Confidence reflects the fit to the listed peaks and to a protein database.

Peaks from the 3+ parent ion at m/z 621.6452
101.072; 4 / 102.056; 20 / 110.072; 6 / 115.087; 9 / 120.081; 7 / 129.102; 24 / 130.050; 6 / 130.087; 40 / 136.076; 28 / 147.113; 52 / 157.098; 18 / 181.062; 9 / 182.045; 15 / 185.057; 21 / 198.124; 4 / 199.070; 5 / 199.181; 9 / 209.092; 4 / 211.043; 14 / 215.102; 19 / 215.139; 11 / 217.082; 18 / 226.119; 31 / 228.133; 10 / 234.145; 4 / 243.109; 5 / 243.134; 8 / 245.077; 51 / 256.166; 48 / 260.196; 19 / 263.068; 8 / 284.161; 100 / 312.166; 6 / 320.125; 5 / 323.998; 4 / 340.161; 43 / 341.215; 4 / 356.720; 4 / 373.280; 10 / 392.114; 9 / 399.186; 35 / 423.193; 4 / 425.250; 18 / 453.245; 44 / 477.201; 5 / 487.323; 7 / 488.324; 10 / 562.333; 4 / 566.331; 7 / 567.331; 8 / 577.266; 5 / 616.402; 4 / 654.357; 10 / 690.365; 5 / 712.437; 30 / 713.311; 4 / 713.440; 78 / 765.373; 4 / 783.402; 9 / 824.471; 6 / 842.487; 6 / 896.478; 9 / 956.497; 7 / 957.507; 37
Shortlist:
  DM[Oxidation]EIISYVLEGELAHK	90%
Molecular formula: C82H131N19O28S
Calculated mass: 1861.9132 Da
Explained intensity: 21%
Bonds covered: 6 of 15
Taxon: Cupriavidus necator
Residues whose order the peaks leave open: D1-M2, I4-V8, G11-H15
Annotated peaks: 102.056 (Imm-E), 110.072 (Imm-H), 129.102 (y1-H2O), 130.087 (y1-NH3), 136.076 (Imm-Y), 147.113 (y1), 199.070 (b2-CH4SO), 263.068 (b2), 392.114 (b3), 654.357 (y6), 783.402 (y7), 896.478 (y8)

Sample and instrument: Species of origin: Cupriavidus necator H16. Experimental condition: strain: Re2058/pCB113 (derived from H16); material: promoter pull-down eluate from crude protein extract; medium: mineral salts medium with canola oil and urea; treatment: promoter DNA pull-down. The protein sample was treated with trypsin for digestion. For these measurements the instrument was Q Exactive HF. Charge deconvolution was applied to those fragments whose charge was readable.